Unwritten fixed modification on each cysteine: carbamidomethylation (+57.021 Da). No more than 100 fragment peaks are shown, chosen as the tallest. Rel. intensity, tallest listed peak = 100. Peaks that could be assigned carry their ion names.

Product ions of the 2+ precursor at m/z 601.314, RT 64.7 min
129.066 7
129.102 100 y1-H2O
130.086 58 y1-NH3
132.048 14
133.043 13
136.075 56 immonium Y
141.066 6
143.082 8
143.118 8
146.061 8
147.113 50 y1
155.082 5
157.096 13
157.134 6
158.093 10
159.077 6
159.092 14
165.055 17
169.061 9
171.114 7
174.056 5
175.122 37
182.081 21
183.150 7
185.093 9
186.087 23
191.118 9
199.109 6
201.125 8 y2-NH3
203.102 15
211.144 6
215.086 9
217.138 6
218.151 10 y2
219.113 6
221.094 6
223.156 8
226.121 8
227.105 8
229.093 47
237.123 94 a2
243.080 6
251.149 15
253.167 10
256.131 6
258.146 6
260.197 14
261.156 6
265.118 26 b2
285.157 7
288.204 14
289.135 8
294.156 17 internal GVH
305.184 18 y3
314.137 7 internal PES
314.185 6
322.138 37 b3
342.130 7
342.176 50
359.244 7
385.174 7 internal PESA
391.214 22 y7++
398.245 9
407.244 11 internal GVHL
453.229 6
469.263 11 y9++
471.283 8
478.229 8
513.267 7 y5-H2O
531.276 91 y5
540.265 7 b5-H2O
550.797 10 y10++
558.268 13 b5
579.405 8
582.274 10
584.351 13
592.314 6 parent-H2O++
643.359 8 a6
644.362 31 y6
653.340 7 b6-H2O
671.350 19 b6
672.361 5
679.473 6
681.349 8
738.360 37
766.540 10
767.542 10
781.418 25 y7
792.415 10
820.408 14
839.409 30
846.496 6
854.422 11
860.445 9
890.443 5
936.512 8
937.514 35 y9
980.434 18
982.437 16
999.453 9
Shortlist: {"TYGVHLPESAK": 0.99}
Theoretical neutral mass: 1200.6139 Da
Explained intensity: 49%
Bonds covered: 9 of 10
Protein's organism: Cupriavidus metallidurans
Peptide ends: one end was not made by the enzyme

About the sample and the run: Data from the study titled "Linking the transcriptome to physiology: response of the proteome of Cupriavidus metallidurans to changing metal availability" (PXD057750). Sample species: Cupriavidus metallidurans CH34. The sample: medium: Tris-buffered mineral salt medium with sodium gluconate. Proteins were digested with trypsin. Instrument used: Orbitrap Exploris 480. Fragmentation used: HCD.